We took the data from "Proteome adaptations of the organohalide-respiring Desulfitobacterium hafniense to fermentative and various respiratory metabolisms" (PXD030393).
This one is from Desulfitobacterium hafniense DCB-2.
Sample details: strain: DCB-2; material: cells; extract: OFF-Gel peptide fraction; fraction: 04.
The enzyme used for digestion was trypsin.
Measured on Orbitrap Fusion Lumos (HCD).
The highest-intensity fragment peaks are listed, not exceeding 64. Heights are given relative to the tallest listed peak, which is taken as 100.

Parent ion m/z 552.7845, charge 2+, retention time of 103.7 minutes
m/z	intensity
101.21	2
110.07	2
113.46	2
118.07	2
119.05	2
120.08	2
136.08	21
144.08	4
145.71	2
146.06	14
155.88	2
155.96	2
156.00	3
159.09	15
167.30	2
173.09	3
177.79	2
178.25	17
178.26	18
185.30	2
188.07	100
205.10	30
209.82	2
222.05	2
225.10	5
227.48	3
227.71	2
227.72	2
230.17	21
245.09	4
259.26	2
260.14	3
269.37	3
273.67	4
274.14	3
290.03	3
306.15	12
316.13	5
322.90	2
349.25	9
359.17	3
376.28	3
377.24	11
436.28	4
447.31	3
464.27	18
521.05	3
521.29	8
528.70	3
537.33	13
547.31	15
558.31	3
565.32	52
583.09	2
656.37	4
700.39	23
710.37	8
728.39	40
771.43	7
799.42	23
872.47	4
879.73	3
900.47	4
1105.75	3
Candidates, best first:
* (+229.16)-FSTYATW - 99%
Mods: a TMT 6/10/11-plex tag on the N-terminus
Elemental formula: C51[13C]4H74N9[15N]O14
Calculated mass: 1103.5491 Da
Precursor mass error: +4.9 ppm
Intensity explained: 57%
Bonds covered: 6 of 6
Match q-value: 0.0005
Taxon: Desulfitobacterium hafniense
Specificity: one end was not made by the enzyme
Stretches of unproven order: none
What each peak is:
205.10,y1
306.15,y2
377.24,b1
464.27,b2
565.32,b3
728.39,b4
799.42,b5
900.47,b6
359.17,y3-H2O
547.31,b3-H2O
710.37,b4-H2O
349.25,a1
436.28,a2
537.33,a3
700.39,a4
771.43,a5
872.47,a6
173.09,int(AT)
120.08,F immonium
136.08,Y immonium
159.09,W immonium
230.17,intact tag